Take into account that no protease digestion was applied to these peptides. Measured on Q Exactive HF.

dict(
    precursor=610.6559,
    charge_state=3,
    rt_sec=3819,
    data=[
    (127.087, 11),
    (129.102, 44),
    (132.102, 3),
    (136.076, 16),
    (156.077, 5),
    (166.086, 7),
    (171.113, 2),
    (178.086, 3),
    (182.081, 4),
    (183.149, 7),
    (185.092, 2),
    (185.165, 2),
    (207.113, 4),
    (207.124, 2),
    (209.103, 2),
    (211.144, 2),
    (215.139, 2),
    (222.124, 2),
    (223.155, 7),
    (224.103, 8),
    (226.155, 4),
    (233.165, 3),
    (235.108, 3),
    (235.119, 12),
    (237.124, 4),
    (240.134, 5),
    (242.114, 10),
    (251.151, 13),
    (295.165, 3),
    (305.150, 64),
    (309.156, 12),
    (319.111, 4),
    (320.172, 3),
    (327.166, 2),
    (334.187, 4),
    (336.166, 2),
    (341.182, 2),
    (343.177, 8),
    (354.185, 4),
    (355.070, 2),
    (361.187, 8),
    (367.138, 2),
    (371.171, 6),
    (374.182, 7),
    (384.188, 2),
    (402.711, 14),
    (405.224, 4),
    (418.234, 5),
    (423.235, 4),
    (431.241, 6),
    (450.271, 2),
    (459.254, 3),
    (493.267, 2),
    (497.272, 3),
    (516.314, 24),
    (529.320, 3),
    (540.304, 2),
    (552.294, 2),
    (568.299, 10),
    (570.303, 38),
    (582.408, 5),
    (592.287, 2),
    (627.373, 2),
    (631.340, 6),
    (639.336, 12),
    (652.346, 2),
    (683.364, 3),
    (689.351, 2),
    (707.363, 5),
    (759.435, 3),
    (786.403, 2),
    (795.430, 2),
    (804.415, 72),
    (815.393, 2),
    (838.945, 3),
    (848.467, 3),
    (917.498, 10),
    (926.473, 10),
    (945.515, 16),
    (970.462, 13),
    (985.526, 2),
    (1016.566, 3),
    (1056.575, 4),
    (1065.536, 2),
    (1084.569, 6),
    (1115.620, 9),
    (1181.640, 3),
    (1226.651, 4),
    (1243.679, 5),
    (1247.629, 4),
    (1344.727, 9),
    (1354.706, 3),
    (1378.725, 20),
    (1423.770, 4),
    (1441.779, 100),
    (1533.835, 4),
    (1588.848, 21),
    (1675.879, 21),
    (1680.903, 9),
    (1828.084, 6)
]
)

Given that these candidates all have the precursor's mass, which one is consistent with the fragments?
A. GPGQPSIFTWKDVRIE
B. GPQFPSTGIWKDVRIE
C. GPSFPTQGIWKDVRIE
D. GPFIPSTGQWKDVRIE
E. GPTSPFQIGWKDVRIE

C
Count the b and y ions that match: 6 for A, 8 for B, 12 for C, 6 for D and 8 for E.

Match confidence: firm
Fragment matches:
m/z 516.31: y4
m/z 631.34: y5
m/z 759.44: y6
m/z 945.52: y7
m/z 1115.62: y9
m/z 1243.68: y10
m/z 1344.73: y11
m/z 1441.78: y12
m/z 1588.85: y13
m/z 1675.88: y14
m/z 242.11: b3
m/z 707.36: b13^2
m/z 1226.65: y10-17
m/z 1423.77: y12-18
m/z 224.10: b3-18
m/z 371.17: b4-18
m/z 127.09: a2
m/z 309.16: internal PTQ-18
m/z 327.17: internal PTQ
m/z 384.19: internal PTQG
m/z 497.27: internal PTQGI